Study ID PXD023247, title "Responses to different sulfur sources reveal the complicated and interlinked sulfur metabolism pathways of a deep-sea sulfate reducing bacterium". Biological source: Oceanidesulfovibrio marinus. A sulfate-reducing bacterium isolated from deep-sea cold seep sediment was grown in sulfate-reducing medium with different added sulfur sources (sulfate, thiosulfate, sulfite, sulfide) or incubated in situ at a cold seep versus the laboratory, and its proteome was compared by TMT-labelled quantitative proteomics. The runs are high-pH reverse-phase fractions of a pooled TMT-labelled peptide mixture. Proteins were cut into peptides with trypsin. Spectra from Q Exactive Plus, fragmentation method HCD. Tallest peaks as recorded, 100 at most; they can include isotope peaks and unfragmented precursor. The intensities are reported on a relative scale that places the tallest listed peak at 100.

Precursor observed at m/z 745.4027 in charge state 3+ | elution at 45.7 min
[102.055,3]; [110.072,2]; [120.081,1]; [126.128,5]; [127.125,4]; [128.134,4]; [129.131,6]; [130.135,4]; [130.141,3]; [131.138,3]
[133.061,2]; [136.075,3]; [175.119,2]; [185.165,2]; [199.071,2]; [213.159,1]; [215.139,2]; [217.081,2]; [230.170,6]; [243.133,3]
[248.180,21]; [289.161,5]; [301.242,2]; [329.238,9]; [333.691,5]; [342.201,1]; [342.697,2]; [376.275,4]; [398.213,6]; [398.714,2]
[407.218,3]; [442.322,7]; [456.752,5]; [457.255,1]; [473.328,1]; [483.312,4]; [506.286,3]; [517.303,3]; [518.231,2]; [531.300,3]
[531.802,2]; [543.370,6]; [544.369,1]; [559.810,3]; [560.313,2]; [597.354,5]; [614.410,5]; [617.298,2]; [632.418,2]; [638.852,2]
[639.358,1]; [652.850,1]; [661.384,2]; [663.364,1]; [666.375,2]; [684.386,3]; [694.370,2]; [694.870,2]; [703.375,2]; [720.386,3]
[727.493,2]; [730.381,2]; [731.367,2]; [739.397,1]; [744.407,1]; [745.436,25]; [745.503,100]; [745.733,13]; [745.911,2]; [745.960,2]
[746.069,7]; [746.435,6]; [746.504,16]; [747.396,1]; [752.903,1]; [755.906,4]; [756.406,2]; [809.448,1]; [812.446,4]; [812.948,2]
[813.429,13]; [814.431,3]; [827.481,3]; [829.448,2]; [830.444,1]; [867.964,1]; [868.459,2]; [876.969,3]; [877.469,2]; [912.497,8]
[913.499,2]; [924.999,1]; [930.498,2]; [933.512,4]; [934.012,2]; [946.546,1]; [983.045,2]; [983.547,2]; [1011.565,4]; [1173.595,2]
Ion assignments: 175.119 (y1) | 289.161 (y3) | 518.231 (y6) | 617.298 (y7) | 730.381 (y8) | 829.448 (y9) | 930.498 (y10) | 1173.595 (y12) | 827.481 (b7) | 531.300 (b9++) | 559.810 (b10++) | 652.850 (b11++) | 703.375 (b12++) | 752.903 (b13++) | 809.448 (b14++) | 912.497 (y10-H2O) | 456.752 (y10-H2O++) | 694.370 (b12-H2O++) | 739.397 (prec-H2O+++) | 110.072 (imm. H) | 230.170 (tag ion) | 126.128 (reporter ion) | 127.125 (reporter ion) | 128.134 (reporter ion) | 129.131 (reporter ion) | 130.135 (reporter ion) | 130.141 (reporter ion) | 131.138 (reporter ion) | 457.255 (y10-H2O++ M+1) | 531.802 (b9++ M+1) | 560.313 (b10++ M+1) | 694.870 (b12-H2O++ M+1) | 830.444 (y9 M+1) | 913.499 (y10-H2O M+1)
Shortlist:
  (+229.16)-DVGLVGGPHGWTVLVGGN(+0.98)GGR: strong
Mods: a TMT 6/10/11-plex tag on the N-terminus and deamidation on N18; Calculated mass: 2233.1807 Da; Matched intensity: 21%